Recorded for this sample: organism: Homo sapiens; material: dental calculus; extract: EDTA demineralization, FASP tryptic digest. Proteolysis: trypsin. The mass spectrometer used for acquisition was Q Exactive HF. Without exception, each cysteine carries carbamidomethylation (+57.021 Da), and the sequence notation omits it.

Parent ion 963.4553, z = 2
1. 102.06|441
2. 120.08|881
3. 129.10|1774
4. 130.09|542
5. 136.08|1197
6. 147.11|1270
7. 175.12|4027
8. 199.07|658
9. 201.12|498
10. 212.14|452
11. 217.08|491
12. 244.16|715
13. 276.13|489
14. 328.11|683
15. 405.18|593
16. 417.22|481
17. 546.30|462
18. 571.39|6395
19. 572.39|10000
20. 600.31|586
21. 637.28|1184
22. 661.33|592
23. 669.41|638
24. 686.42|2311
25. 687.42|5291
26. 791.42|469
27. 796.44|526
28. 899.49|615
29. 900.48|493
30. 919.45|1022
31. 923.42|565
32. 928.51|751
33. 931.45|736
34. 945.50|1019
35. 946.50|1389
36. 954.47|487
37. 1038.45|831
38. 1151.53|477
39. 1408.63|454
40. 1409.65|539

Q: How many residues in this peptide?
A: Residue count: 17.

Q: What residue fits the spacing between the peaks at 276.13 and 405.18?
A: Spacing 129.05 -> glutamate (E), residue mass 129.04.

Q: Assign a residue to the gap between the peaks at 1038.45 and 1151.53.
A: That is a gap of 113.08, so it matches leucine or isoleucine (L/I) (residue mass 113.08).

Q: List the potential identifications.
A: M(ox)KELEQIDFDDVAGSGR
Estimated confidence: confident

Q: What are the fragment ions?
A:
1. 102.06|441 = E immonium
2. 120.08|881 = F immonium
3. 129.10|1774 = none
4. 130.09|542 = none
5. 136.08|1197 = none
6. 147.11|1270 = none
7. 175.12|4027 = y1
8. 199.07|658 = none
9. 201.12|498 = none
10. 212.14|452 = b2-64
11. 217.08|491 = none
12. 244.16|715 = none
13. 276.13|489 = b2
14. 328.11|683 = none
15. 405.18|593 = b3
16. 417.22|481 = none
17. 546.30|462 = y6
18. 571.39|6395 = none
19. 572.39|10000 = none
20. 600.31|586 = none
21. 637.28|1184 = none
22. 661.33|592 = y7
23. 669.41|638 = none
24. 686.42|2311 = none
25. 687.42|5291 = none
26. 791.42|469 = none
27. 796.44|526 = none
28. 899.49|615 = none
29. 900.48|493 = none
30. 919.45|1022 = none
31. 923.42|565 = y9
32. 928.51|751 = none
33. 931.45|736 = precursor-64(2+)
34. 945.50|1019 = none
35. 946.50|1389 = none
36. 954.47|487 = none
37. 1038.45|831 = y10
38. 1151.53|477 = y11
39. 1408.63|454 = y13
40. 1409.65|539 = y13 isotope

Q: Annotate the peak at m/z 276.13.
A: The peak at m/z 276.13 is the ion b2, which here means the first 2 residues (MK), charge 1+.